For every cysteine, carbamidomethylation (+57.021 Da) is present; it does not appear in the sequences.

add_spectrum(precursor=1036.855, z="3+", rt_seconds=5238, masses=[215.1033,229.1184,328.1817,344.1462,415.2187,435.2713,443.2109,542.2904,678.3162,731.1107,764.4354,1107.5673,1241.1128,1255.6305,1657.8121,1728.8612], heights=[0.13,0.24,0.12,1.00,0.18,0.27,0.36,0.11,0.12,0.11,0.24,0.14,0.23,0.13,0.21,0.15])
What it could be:
#1 DLDVVSPLLYQHASGGTTFDEVTIDFLR	90%
Elemental formula: C140H214N34O46; Theoretical neutral mass: 3107.5451 Da; Intensity explained: 81%; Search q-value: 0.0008; Stretches of unproven order: D1-L2, S6-H12, S14-F19, D20-V22, T23-D25, F26-R28
Identified fragments: {"215.1033": "int(DV)", "229.1184": "b2", "344.1462": "b3", "415.2187": "a4", "435.2713": "y3", "443.2109": "b4", "542.2904": "b5", "764.4354": "y6", "1107.5673": "y9", "1657.8121": "y15", "1728.8612": "y16"}

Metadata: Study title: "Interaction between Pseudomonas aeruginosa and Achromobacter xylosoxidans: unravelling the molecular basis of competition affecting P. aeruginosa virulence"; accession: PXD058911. Species in the dataset: Pseudomonas aeruginosa and Achromobacter xylosoxidans. The peptides come from proteins digested with trypsin. Recorded on Q Exactive HF.